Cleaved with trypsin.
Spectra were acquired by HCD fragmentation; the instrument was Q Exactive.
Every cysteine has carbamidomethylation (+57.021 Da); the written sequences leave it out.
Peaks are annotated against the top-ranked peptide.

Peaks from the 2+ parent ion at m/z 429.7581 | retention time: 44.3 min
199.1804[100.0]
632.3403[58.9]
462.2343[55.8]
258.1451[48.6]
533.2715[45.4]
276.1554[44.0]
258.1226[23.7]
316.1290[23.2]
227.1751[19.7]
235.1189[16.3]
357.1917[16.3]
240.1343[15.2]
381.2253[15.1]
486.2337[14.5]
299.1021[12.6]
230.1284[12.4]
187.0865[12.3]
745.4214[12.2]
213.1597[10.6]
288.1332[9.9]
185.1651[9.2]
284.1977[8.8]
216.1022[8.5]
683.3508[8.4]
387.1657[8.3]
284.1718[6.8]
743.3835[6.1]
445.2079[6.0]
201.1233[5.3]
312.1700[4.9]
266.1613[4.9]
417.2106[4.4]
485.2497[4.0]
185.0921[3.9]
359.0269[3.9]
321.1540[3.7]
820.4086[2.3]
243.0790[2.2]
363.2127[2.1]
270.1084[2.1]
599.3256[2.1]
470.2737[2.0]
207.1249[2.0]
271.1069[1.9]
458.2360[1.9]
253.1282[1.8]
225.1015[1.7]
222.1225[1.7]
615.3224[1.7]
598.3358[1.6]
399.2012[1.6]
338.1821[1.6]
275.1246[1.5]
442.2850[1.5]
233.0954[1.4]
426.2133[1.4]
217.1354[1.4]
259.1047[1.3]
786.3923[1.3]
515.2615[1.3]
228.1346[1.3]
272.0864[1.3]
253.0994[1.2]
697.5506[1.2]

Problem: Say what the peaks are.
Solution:
185.1651: int. IV-CO
199.1804: a2
213.1597: int. IV
227.1751: b2
230.1284: int. AW-CO
258.1226: int. AW
258.1451: y2-H2O
276.1554: y2
284.1977: int. IVA
288.1332: int. WE-CO
316.1290: int. WE
357.1917: int. VAW
387.1657: int. AWE
445.2079: y3-NH3
462.2343: y3
470.2737: int. IVAW
486.2337: int. VAWE
515.2615: y4-H2O
533.2715: y4
632.3403: y5
745.4214: y6

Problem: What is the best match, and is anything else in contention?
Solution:
  IIVAWEK (confidence 0.99)

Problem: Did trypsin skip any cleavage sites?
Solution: None present.

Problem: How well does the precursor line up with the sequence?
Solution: Against the calculated m/z of 429.7578, the error is +0.6 ppm.

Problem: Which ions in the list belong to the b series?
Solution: b2.